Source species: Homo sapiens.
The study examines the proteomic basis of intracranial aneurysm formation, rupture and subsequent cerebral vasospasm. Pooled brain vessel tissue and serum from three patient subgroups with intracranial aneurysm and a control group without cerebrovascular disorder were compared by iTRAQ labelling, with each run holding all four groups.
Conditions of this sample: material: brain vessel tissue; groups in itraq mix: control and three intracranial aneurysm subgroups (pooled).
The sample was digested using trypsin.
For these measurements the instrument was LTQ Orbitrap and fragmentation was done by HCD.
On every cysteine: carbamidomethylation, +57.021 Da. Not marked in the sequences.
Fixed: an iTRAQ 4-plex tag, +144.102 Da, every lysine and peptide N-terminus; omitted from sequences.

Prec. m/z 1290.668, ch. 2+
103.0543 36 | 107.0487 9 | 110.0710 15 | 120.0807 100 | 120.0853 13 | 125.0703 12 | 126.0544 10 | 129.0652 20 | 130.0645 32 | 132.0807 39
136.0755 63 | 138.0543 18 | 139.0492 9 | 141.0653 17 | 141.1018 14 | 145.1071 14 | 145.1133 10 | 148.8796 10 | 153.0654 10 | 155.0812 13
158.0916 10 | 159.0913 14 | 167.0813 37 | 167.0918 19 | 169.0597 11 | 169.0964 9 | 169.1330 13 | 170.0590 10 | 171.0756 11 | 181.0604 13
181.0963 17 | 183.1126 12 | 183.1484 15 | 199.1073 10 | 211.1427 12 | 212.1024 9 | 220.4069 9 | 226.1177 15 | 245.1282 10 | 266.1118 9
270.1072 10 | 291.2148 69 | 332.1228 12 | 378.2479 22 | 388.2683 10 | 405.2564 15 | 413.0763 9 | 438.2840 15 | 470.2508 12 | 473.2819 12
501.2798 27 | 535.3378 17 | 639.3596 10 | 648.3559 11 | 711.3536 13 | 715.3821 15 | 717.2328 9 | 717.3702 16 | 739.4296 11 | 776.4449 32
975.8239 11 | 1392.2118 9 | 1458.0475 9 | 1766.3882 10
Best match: INEFSISSFCTVVDVVNFSK
Conf.: 90%
Monoisotopic mass: 2579.3185 Da; Backbone bonds with an ion: 4 of 19; Protein: Fibromodulin (FMOD, Q06828); Protein's organism: Homo sapiens; Observed mass: 2579.321 Da; Residues whose order the peaks leave open: I1-E3, F4-V16, N17-F18
Peak identities: {"imm(F)": 120.0807, "y_1": 291.2148, "y_2": 378.2479, "a_3": 473.2819, "b_3": 501.2798, "y_4": 639.3596, "b_5-H2O": 717.3702}